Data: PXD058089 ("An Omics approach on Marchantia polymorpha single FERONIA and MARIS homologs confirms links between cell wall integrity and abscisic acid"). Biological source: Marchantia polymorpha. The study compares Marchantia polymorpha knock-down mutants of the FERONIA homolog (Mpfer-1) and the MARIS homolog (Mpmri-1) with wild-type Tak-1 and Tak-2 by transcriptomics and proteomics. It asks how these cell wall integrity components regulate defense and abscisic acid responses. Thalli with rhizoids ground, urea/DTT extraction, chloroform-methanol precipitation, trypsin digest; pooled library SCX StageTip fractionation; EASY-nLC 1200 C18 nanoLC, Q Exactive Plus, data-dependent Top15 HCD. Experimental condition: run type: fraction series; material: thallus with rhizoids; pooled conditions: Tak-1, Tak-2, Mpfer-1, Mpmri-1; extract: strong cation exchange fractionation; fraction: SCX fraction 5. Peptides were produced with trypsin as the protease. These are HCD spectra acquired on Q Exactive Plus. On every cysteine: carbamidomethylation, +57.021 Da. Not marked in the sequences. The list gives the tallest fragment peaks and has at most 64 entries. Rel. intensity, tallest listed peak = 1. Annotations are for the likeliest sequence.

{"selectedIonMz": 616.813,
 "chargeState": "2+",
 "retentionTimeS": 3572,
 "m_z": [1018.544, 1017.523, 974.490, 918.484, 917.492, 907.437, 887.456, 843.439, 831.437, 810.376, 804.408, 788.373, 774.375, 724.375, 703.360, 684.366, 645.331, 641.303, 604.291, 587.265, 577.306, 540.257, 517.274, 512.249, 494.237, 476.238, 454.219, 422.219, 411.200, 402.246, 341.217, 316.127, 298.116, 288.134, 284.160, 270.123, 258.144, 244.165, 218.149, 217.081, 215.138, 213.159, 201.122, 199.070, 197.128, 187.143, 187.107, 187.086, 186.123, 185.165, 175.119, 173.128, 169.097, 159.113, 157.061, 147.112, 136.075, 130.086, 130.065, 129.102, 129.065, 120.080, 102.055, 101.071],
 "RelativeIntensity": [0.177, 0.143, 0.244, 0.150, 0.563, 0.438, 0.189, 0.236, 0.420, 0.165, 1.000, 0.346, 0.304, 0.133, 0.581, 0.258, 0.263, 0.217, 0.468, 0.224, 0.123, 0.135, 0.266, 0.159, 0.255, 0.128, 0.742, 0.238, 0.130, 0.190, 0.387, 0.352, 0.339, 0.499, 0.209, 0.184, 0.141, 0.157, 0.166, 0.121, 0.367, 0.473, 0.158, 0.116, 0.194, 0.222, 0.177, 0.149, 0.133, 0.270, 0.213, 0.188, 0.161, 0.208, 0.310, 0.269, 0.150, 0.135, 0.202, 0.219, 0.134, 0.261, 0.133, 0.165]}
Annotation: 804.41 is y7; 703.36 is y6; 917.49 is y8; 288.13 is a2; 604.29 is y5; 316.13 is b2; 298.12 is b2-H2O; 147.11 is y1; 587.27 is y5-NH3; 129.10 is y1-H2O; 218.15 is y2; 101.07 is Imm-Q; 512.25 is b4-H2O; 201.12 is y2-NH3; 130.09 is y1-NH3; 102.06 is a1; 411.20 is b3-H2O; 476.24 is y4
Hits: {"EWLTVQEEAK": "99%"}
Modified residues: none; Chemical formula: C55H85N13O19; Calculated monoisotopic mass: 1231.6085 Da; Share of listed intensity explained: 35%; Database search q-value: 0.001; Precursor neutral mass: 1231.611 Da; Residues whose order the peaks leave open: E1-W2